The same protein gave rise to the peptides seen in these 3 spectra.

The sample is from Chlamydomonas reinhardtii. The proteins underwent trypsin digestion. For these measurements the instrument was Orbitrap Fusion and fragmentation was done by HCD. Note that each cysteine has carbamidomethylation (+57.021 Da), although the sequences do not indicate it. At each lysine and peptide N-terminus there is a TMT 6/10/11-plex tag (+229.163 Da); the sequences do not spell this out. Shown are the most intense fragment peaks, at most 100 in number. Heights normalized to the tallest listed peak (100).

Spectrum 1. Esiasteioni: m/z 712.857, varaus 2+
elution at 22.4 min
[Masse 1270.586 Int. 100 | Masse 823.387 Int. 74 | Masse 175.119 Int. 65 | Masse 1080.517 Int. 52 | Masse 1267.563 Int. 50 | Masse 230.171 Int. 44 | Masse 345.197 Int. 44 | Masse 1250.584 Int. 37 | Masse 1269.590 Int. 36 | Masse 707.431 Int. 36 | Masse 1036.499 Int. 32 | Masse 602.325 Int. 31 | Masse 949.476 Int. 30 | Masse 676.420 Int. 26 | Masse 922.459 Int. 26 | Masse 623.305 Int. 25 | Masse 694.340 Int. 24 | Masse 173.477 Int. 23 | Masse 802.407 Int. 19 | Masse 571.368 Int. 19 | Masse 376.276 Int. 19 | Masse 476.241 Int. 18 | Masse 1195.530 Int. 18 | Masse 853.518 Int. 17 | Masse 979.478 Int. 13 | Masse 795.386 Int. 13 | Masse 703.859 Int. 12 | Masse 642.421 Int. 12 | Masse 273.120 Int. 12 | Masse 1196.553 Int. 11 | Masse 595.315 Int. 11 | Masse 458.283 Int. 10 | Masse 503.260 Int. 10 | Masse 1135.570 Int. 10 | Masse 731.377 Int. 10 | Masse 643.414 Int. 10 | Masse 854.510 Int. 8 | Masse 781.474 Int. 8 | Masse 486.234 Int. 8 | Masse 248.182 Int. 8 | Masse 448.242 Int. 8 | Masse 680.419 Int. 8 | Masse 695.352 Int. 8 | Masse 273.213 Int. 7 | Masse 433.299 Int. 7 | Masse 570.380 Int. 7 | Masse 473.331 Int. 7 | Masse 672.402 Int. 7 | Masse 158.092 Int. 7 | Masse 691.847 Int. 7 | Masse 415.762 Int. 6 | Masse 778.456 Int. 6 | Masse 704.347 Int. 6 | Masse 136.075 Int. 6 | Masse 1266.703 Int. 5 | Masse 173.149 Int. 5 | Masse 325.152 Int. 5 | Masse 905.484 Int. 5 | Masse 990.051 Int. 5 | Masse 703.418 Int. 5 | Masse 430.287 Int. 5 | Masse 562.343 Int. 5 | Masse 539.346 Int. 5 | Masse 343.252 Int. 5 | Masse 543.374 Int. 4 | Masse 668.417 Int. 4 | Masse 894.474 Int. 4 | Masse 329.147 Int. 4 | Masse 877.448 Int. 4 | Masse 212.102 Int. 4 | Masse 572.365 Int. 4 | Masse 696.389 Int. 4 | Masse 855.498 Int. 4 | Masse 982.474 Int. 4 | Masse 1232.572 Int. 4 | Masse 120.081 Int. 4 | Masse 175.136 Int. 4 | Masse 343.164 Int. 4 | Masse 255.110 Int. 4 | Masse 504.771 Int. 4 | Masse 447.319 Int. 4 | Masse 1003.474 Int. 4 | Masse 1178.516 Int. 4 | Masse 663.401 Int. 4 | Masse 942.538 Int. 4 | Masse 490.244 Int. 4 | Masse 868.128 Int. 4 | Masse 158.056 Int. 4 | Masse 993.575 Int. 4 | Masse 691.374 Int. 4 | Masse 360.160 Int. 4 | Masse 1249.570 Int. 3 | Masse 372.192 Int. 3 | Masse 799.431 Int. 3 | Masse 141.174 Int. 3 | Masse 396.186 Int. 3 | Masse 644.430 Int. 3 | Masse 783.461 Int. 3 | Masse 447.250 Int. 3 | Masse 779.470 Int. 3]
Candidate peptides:
1. DMFAEVGGVDR (confidence 99%)
Peaks accounted for: 120.081 [imm F] | 158.092 [y1-NH3] | 175.119 [y1] | 230.171 [intact tag] | 273.120 [y2-NH3] | 329.147 [int. GGVD] | 343.164 [int. EVGG] | 345.197 [b1] | 372.192 [y3-NH3] | 448.242 [a2] | 476.241 [b2] | 486.234 [y5-NH3] | 503.260 [y5] | 595.315 [a3] | 602.325 [y6] | 623.305 [b3] | 694.340 [b4] | 703.859 [precursor-H2O^2] | 704.347 [precursor-NH3^2] | 731.377 [y7] | 802.407 [y8] | 823.387 [b5] | 922.459 [b6] | 949.476 [y9] | 979.478 [b7] | 1036.499 [b8] | 1080.517 [y10] | 1135.570 [b9] | 1232.572 [b10-H2O] | 1250.584 [b10]

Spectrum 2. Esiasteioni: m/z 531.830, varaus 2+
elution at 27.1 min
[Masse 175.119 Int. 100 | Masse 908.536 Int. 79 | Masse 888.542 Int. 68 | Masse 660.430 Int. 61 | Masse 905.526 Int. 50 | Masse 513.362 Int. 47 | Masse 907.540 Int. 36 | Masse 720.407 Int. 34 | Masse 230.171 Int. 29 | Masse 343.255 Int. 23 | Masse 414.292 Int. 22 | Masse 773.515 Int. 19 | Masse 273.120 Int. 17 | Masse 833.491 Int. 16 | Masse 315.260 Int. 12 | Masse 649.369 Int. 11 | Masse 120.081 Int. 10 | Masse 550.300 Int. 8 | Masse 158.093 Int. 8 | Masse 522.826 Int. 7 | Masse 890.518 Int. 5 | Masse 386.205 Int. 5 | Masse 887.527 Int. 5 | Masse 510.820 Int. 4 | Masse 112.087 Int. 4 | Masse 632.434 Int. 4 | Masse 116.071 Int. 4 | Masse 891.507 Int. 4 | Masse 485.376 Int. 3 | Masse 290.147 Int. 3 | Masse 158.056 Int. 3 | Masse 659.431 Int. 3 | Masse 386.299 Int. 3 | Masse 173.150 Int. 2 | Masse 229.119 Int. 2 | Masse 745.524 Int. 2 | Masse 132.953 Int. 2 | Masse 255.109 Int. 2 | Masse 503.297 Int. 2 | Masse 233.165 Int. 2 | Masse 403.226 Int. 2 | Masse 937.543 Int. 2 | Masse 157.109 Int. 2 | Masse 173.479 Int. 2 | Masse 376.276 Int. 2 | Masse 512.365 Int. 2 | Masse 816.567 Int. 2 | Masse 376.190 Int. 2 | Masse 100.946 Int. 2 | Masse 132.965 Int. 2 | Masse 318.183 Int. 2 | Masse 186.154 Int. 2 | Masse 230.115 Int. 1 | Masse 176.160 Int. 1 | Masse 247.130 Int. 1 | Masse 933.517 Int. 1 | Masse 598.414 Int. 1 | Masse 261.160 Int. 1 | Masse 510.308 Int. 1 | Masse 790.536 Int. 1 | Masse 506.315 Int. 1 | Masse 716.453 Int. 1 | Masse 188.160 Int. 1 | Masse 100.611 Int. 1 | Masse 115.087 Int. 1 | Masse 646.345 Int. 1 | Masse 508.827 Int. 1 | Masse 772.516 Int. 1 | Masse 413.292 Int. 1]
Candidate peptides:
1. LAVFIDR (confidence 98%)
Peaks accounted for: 112.087 [imm R-NH3] | 120.081 [imm F] | 157.109 [y1-H2O] | 158.093 [y1-NH3] | 175.119 [y1] | 229.119 [int. ID] | 230.171 [intact tag] | 233.165 [int. FI-CO] | 261.160 [int. FI] | 273.120 [y2-NH3] | 290.147 [y2] | 315.260 [a1] | 318.183 [int. AVF] | 343.255 [b1] | 376.190 [int. FID] | 386.205 [y3-NH3] | 386.299 [a2] | 414.292 [b2] | 513.362 [b3] | 522.826 [precursor-H2O^2] | 550.300 [y4] | 632.434 [a4] | 649.369 [y5] | 660.430 [b4] | 720.407 [y6] | 745.524 [a5] | 773.515 [b5] | 888.542 [b6]

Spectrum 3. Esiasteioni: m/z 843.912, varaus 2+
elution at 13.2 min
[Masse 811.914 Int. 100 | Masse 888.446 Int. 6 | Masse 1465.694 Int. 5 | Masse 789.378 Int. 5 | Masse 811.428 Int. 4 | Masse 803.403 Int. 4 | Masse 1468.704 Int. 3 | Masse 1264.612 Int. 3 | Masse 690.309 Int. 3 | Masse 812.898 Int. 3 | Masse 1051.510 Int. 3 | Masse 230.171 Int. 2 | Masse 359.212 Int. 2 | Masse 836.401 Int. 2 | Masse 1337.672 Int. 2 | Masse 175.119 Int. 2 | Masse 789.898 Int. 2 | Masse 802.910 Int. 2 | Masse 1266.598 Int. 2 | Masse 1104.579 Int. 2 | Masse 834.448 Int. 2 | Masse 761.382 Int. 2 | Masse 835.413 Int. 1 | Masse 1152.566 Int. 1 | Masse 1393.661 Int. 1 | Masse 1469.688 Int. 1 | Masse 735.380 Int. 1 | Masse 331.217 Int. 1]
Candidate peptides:
1. ECGNVVYTNVM(ox)R (confidence 99%)
Peaks accounted for: 175.119 [y1] | 230.171 [intact tag] | 331.217 [a1] | 359.212 [b1] | 690.309 [b4] | 735.380 [y6-CH4SO] | 761.382 [a5] | 789.378 [b5] | 811.914 [precursor-CH4SO^2] | 834.448 [y7-CH4SO] | 888.446 [b6] | 1051.510 [b7] | 1104.579 [y10-CH4SO] | 1152.566 [b8] | 1264.612 [y11-CH4SO] | 1266.598 [b9]

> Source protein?
Gbp1p (GBP1, Q39568).

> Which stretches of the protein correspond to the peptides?
ECGNVVYTNVMR (33-44), DMFAEVGGVDR (161-171), LAVFIDR (213-219).

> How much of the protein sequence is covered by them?
A total of 30 of 221 residues (14%).